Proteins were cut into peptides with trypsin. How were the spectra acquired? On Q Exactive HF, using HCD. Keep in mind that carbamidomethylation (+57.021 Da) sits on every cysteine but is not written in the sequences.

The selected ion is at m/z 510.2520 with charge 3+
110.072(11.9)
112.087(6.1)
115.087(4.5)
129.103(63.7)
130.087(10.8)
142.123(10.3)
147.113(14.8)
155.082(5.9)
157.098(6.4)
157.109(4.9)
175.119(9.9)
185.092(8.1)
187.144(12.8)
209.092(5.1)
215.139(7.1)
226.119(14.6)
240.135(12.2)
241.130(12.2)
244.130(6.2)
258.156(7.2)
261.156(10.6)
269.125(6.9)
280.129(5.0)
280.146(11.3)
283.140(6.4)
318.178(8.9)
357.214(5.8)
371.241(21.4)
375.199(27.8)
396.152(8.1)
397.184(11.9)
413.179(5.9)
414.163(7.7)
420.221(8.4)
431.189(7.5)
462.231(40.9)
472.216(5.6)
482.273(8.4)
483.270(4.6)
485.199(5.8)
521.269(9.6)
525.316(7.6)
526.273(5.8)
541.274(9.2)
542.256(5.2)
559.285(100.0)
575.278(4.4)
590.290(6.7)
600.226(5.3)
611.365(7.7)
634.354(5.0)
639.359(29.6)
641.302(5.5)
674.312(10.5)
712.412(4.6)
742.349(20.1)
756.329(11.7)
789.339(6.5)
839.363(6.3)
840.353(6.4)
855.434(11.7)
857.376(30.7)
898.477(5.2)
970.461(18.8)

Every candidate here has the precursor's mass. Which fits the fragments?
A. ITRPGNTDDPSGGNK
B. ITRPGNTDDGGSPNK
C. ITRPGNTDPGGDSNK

A
b and y ions matched in the spectrum: 15 for A, 12 for B and 9 for C.

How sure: 99%
Peak identities: y6+ at 559.29 | y1-H2O+ at 129.10 | y5+ at 462.23 | b6+ at 639.36 | y4+ at 375.20 | b3+ at 371.24 | b9+ at 970.46 | y1+ at 147.11 | a2+ at 187.14 | b8+ at 855.43 | y6++ at 280.15 | y1-NH3+ at 130.09 | y2+ at 261.16 | y7+ at 674.31 | y6-H2O+ at 541.27 | y3+ at 318.18 | PS internal at 185.09 | a6+ at 611.37 | b5+ at 525.32 | TR internal at 258.16 | b2+ at 215.14 | PGN internal at 269.13 | y8+ at 789.34 | PS-CO internal at 157.10 | y2-NH3+ at 244.13 | imm R-NH3 at 112.09 | PSGGN internal at 413.18 | PG internal at 155.08 | PGNTD internal at 485.20 | PGNTDD internal at 600.23 | y6-NH3+ at 542.26